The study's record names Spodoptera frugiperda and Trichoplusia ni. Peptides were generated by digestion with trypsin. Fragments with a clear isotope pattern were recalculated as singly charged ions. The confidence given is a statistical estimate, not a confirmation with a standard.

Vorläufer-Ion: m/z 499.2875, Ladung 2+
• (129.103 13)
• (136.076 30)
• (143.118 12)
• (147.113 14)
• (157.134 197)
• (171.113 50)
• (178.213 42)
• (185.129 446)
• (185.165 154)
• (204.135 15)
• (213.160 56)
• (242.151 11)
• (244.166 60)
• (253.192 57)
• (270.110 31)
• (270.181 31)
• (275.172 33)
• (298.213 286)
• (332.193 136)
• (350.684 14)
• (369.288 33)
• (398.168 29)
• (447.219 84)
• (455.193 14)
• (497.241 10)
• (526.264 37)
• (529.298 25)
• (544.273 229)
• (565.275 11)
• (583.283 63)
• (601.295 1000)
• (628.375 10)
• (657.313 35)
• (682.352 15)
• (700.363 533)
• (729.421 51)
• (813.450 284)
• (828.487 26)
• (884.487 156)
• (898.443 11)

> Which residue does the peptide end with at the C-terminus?
It is lysine (K).

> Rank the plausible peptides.
LALVGPN[+0.9840]GAGK
ID confidence: very strong, 99%

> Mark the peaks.
ion	m/z
y7	601.30
y8	700.36
b2	185.13
b3	298.21
y9	813.45
y6	544.27
a2	157.13
y10	884.49
int(LV-CO)	185.17
y4	332.19
y5	447.22
int(LV)	213.16
y3	275.17
int(LVG)	270.18
int(GPN[+0.9840])	270.11
int(PN[+0.9840]GAG)	398.17
y2	204.14
y1	147.11
y8^2	350.68
y1-H2O	129.10

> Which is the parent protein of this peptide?
ATP-binding cassette sub-family F member 2 (SFRICE_012479, A0A2H1VII9, Spodoptera frugiperda), residues 424 to 434; the same sequence is also encoded elsewhere (other genes: 2).

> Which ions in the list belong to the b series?
b2 and b3.

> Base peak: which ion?
Identity of m/z 601.295: y7 - the last 7 residues (GPNGAGK), charge 1+.